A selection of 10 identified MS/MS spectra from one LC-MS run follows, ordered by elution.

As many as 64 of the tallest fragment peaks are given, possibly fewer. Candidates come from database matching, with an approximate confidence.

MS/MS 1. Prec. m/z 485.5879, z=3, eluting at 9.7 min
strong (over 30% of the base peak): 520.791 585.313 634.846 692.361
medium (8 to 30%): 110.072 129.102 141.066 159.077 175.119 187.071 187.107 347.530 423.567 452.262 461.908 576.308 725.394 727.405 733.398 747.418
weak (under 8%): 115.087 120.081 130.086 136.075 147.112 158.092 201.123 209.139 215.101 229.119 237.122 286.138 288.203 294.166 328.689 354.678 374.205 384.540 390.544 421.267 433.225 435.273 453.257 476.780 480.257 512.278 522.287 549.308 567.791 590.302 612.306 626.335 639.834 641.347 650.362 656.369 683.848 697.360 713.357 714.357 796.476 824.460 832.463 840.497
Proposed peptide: ADVEHRPTNFIR (0.99)
PTMs: none; Bonds covered: 11 of 11
Fragment annotation: 175.119: y1; 288.203: y2; 435.273: y3; 549.308: y4; 650.362: y5; 747.418: y6; 452.262: y7^2; 520.791: y8^2; 585.313: y9^2; 390.544: y9^3; 634.846: y10^2; 423.567: y10^3; 692.361: y11^2; 461.908: y11^3; 187.071: b2; 286.138: b3; 354.678: b6^2; 158.092: y1-17; 512.278: y8-17^2; 576.308: y9-18^2; 626.335: y10-17^2; 683.848: y11-17^2; 159.077: a2; 187.107: internal-DV-28; 201.123: internal-VE-28; 215.101: internal-DV; 229.119: internal-VE; 294.166: internal-HR; 110.072: imm H; 120.081: imm F

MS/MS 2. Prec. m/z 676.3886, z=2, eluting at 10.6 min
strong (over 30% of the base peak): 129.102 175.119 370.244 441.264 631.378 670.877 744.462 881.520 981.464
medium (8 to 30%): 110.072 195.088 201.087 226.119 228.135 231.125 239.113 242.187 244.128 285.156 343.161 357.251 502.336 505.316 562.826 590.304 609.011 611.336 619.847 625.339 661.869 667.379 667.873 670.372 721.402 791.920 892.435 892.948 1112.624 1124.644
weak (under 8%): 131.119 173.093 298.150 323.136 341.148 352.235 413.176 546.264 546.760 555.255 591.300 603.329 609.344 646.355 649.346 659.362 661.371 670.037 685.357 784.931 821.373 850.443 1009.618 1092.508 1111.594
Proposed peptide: INDKHIETIIR (0.99)
PTMs: none; Bonds covered: 8 of 10
Fragment annotation: 175.119: y1; 502.336: y4; 631.378: y5; 744.462: y6; 881.520: y7; 441.264: y7^2; 1009.618: y8; 505.316: y8^2; 1124.644: y9; 562.826: y9^2; 619.847: y10^2; 228.135: b2; 343.161: b3; 721.402: b6; 850.443: b7; 611.336: y10-17^2; 590.304: b5-18; 667.379: precursor-18^2; 667.873: precursor-17^2; 244.128: internal-DK; 110.072: imm H

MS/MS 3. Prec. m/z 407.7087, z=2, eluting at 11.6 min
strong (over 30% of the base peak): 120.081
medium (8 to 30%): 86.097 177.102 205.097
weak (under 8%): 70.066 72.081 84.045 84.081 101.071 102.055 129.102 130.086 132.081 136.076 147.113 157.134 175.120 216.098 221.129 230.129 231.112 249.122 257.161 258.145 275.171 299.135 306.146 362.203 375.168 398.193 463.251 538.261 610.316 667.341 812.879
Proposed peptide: FGFTSQK (0.99)
PTMs: none; Bonds covered: 6 of 6
Fragment annotation: 147.113: y1; 275.171: y2; 362.203: y3; 463.251: y4; 610.316: y5; 667.341: y6; 205.097: b2; 129.102: y1-18; 130.086: y1-17; 257.161: y2-18; 258.145: y2-17; 177.102: a2; 216.098: internal-SQ; 221.129: internal-FT-28; 231.112: internal-FT-18; 249.122: internal-FT; 306.146: internal-GFT; 84.045: imm Q-17; 84.081: imm K-17; 101.071: imm Q; 120.081: imm F

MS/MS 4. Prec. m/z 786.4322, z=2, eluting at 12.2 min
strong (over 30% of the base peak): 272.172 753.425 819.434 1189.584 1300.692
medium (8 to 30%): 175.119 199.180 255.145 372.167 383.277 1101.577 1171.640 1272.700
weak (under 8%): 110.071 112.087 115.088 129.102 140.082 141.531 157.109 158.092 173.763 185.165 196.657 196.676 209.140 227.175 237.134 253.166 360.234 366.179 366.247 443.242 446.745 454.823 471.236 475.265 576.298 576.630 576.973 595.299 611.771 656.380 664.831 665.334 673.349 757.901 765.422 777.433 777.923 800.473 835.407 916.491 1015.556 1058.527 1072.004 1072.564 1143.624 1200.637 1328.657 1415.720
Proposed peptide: IIRPSADYVGVEPR (0.99)
PTMs: none; Bonds covered: 8 of 13
Fragment annotation: 175.119: y1; 272.172: y2; 656.380: y6; 819.434: y7; 1189.584: y11; 595.299: y11^2; 673.349: y12^2; 227.175: b2; 383.277: b3; 753.425: b7; 916.491: b8; 1015.556: b9; 1171.640: b11; 1300.692: b12; 157.109: y1-18; 158.092: y1-17; 255.145: y2-17; 1328.657: y12-17; 664.831: y12-17^2; 366.247: b3-17; 199.180: a2; 1272.700: a12; 777.433: precursor-18^2; 777.923: precursor-17^2; 112.087: imm R-17; 665.334: y12-17^2 M+1

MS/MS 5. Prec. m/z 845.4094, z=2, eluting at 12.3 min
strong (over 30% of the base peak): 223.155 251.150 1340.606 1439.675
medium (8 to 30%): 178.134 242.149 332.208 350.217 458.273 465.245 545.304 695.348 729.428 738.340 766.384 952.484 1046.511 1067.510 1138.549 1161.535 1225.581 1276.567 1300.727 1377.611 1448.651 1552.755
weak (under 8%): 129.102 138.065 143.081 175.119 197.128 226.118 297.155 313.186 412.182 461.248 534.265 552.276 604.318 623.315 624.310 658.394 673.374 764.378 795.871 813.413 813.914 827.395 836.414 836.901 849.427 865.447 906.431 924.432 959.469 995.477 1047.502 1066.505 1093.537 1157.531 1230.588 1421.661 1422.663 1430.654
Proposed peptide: HIVDSADSVAAYAQSR (0.99)
PTMs: none; Bonds covered: 13 of 15
Fragment annotation: 175.119: y1; 461.248: y4; 624.310: y5; 695.348: y6; 766.384: y7; 865.447: y8; 952.484: y9; 1067.510: y10; 1138.549: y11; 1225.581: y12; 1340.606: y13; 1439.675: y14; 1552.755: y15; 251.150: b2; 350.217: b3; 465.245: b4; 552.276: b5; 623.315: b6; 738.340: b7; 924.432: b9; 995.477: b10; 1066.505: b11; 1421.661: y14-18; 332.208: b3-18; 906.431: b9-18; 223.155: a2; 836.414: precursor-18^2; 836.901: precursor-17^2; 143.081: internal-AA; 242.149: internal-VAA; 1422.663: y14-18 M+1

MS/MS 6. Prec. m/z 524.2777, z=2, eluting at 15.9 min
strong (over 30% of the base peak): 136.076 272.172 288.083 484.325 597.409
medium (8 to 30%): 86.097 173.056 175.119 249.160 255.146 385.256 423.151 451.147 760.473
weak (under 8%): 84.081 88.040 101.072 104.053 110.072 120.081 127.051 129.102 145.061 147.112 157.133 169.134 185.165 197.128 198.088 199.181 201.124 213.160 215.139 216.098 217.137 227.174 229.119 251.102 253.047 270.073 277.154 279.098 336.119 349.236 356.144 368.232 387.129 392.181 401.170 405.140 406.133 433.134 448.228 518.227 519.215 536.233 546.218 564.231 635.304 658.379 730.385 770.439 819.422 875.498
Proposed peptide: DGDYIVIPR (0.99)
PTMs: none; Bonds covered: 7 of 8
Fragment annotation: 175.119: y1; 272.172: y2; 385.256: y3; 484.325: y4; 597.409: y5; 760.473: y6; 875.498: y7; 173.056: b2; 288.083: b3; 451.147: b4; 564.231: b5; 255.146: y2-17; 368.232: y3-17; 270.073: b3-18; 433.134: b4-18; 546.218: b5-18; 88.040: a1; 145.061: a2; 423.151: a4; 536.233: a5; 185.165: internal-IV-28; 213.160: internal-IV; 249.160: internal-YI-28; 251.102: internal-DY-28; 277.154: internal-YI; 279.098: internal-DY; 336.119: internal-GDY; 392.181: internal-DYI; 86.097: imm L/I; 136.076: imm Y

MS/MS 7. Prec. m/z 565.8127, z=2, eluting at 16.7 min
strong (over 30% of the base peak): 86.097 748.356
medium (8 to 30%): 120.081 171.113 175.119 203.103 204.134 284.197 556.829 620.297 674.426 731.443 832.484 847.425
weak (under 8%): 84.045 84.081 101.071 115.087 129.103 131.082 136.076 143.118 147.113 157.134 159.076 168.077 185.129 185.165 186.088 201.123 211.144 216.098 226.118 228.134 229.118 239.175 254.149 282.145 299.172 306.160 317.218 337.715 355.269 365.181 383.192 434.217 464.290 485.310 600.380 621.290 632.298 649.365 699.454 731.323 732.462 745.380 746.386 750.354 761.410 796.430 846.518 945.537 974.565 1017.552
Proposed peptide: LGLVQWQMR (0.98)
PTMs: none; Bonds covered: 7 of 8
Fragment annotation: 175.119: y1; 306.160: y2; 434.217: y3; 620.297: y4; 748.356: y5; 847.425: y6; 171.113: b2; 284.197: b3; 731.323: y5-17; 143.118: a2; 228.134: internal-VQ; 84.045: imm Q-17; 86.097: imm L/I; 101.071: imm Q

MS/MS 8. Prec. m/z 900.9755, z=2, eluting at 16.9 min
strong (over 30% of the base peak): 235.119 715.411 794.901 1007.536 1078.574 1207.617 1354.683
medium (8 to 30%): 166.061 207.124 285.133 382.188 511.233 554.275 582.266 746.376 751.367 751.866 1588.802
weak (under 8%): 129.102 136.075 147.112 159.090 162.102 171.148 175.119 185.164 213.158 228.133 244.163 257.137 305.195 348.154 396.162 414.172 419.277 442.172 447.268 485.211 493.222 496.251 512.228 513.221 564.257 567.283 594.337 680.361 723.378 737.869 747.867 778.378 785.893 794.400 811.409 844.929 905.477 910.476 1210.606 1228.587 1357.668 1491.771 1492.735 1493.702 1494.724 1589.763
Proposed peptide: LVPHFEAPVMLAYSAR (0.99)
PTMs: none; Bonds covered: 12 of 15
Fragment annotation: 175.119: y1; 496.251: y4; 567.283: y5; 680.361: y6; 811.409: y7; 910.476: y8; 1007.536: y9; 1078.574: y10; 1207.617: y11; 1354.683: y12; 746.376: y13^2; 1588.802: y14; 794.901: y14^2; 213.158: b2; 447.268: b4; 594.337: b5; 723.378: b6; 794.400: y7-17; 737.869: y13-17^2; 785.893: y14-18^2; 185.164: a2; 419.277: a4; 207.124: internal-PH-28; 235.119: internal-PH; 285.133: internal-HF; 348.154: internal-FEA; 382.188: internal-PHF; 485.211: internal-HFEA; 511.233: internal-PHFE; 582.266: internal-PHFEA; 136.075: imm Y

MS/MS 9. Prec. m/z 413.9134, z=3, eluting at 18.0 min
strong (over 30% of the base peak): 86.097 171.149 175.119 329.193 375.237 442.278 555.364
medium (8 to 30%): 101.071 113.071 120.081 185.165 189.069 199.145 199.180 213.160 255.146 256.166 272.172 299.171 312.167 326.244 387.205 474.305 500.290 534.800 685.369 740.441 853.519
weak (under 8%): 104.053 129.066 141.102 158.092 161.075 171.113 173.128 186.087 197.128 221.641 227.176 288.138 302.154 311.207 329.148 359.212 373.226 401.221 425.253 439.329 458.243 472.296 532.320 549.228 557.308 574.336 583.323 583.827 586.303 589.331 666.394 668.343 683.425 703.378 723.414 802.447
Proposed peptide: VVGMLGQILGPR (0.99)
PTMs: none; Bonds covered: 10 of 11
Fragment annotation: 175.119: y1; 272.172: y2; 329.193: y3; 442.278: y4; 221.641: y4^2; 555.364: y5; 683.425: y6; 740.441: y7; 853.519: y8; 199.145: b2; 256.166: b3; 387.205: b4; 500.290: b5; 557.308: b6; 685.369: b7; 158.092: y1-17; 255.146: y2-17; 312.167: y3-17; 425.253: y4-17; 666.394: y6-17; 723.414: y7-17; 668.343: b7-17; 171.149: a2; 359.212: a4; 472.296: a5; 161.075: internal-GM-28; 171.113: internal-LG; 186.087: internal-GQ; 189.069: internal-GM; 199.180: internal-IL-28; 227.176: internal-IL; 288.138: internal-VGM; 299.171: internal-LGQ; 302.154: internal-GML; 401.221: internal-VGML; 86.097: imm L/I; 101.071: imm Q; 104.053: imm M

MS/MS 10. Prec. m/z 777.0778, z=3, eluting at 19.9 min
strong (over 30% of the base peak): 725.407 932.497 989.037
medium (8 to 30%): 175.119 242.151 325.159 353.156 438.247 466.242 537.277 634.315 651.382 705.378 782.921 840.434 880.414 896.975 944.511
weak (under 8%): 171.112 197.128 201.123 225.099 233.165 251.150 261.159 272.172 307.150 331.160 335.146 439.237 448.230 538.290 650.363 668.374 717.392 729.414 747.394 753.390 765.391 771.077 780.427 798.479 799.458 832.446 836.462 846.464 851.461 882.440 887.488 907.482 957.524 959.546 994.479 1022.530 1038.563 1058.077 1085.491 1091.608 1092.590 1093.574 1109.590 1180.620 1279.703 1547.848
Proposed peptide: AGSHLALDDIRESIAELVTYR (0.99)
PTMs: none; Bonds covered: 12 of 20
Fragment annotation: 175.119: y1; 651.382: y5; 780.427: y6; 851.461: y7; 1180.620: y10; 725.407: y12^2; 782.921: y13^2; 840.434: y14^2; 896.975: y15^2; 932.497: y16^2; 989.037: y17^2; 705.378: y18^3; 353.156: b4; 466.242: b5; 537.277: b6; 650.363: b7; 765.391: b8; 880.414: b9; 335.146: b4-18; 448.230: b5-18; 325.159: a4; 438.247: a5; 771.077: precursor-18^3; 201.123: internal-SI; 225.099: internal-SH; 251.150: internal-HL

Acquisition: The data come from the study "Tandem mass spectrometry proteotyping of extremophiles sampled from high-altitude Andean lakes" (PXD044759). Recorded for this sample: organism: unclassified Chromatiaceae bacterium; strain: isolate SS13; material: cells. Protein digestion was performed with trypsin. Source instrument: Q Exactive HF.